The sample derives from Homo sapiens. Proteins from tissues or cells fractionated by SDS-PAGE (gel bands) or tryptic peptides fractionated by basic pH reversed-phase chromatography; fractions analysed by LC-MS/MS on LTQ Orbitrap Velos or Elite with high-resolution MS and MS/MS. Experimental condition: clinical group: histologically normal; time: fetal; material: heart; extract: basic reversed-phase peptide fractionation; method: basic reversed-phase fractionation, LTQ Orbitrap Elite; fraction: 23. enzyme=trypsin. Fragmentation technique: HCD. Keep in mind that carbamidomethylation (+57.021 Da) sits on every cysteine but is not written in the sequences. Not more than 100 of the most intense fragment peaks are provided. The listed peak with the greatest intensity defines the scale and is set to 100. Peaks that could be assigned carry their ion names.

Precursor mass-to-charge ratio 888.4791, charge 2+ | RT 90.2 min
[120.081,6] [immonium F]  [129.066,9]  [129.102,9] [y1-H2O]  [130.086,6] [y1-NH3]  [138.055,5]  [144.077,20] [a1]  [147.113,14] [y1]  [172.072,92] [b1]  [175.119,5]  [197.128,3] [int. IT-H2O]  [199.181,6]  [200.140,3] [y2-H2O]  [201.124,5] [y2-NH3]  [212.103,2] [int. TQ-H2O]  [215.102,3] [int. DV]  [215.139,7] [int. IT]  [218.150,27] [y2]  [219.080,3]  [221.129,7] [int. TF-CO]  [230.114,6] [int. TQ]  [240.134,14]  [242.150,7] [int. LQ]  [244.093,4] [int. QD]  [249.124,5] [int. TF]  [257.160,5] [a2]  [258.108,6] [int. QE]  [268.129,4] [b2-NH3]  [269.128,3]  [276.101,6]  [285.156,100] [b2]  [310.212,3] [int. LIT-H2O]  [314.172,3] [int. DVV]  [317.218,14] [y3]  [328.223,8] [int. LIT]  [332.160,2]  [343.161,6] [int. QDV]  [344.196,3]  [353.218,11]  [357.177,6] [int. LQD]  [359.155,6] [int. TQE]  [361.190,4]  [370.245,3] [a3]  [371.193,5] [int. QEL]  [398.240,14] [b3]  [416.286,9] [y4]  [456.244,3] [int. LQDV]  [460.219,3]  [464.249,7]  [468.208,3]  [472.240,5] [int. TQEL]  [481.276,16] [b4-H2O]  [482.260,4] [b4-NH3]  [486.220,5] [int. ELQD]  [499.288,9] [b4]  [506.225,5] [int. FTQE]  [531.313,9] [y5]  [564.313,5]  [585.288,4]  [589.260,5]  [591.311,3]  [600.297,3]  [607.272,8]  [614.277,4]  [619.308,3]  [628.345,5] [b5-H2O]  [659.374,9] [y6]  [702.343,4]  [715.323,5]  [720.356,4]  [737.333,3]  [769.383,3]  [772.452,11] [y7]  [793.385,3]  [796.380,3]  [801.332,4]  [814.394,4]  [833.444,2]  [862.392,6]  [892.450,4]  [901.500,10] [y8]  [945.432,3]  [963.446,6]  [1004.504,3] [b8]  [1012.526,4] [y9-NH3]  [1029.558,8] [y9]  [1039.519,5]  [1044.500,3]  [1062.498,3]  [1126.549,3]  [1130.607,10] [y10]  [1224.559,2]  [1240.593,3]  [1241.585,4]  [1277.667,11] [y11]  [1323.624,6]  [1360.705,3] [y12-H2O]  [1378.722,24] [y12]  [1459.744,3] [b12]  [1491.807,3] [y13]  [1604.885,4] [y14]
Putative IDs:
1) [Carbamyl]-QLITFTQELQDVVAK [99%]
Mods: carbamylation on the N-terminus
Formula: C79H130N20O26
Calculated monoisotopic mass: 1774.9465 Da
Mass error: -1.6 ppm
Bonds covered: 14 of 14
Source protein: Titin (TTN, Q8WZ42)
Protein's organism: Homo sapiens